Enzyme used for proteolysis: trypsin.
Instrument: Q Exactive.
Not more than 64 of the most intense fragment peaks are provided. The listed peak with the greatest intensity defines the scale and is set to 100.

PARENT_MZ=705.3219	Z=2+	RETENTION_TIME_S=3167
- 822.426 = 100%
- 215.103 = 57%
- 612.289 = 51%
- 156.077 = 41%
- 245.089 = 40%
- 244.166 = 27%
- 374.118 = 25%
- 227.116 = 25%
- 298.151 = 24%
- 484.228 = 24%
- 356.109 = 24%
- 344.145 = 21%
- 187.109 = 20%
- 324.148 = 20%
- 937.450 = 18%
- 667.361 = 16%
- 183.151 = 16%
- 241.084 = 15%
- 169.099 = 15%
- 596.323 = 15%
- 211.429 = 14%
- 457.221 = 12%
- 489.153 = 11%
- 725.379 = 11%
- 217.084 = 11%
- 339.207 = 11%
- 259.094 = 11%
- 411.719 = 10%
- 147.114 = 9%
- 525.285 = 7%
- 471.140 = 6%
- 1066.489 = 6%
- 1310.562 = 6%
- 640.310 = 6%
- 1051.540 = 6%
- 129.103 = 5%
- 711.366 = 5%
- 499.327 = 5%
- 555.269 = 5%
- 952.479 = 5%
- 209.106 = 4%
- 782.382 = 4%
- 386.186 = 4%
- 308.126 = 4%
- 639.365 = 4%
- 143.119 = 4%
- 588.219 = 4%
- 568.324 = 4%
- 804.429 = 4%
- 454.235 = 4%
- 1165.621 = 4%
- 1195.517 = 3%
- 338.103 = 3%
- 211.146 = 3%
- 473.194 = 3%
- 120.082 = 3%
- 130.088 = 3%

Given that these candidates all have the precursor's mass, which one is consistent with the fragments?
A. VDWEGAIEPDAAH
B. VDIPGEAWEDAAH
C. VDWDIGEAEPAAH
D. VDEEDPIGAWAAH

Answer: D
Looking at matched b and y ions, we get 6 for A, 6 for B, 6 for C and 17 for D.

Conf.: confident
Matched peaks:
y1	156.077
y2	227.116
y3	298.151
y4	484.228
y5	555.269
y6	612.289
y7	725.379
y8	822.426
y8^2+	411.719
y9	937.450
y10	1066.489
y11	1195.517
y12	1310.562
b2	215.103
b3	344.145
b4	473.194
b5	588.219
a2	187.109
internal-PI-CO	183.151
internal-PI	211.146
internal-EE-H2O	241.084
internal-EE	259.094
internal-DEE-H2O	356.109
internal-DEE	374.118
internal-PIGAW	525.285
internal-PIGAWA	596.323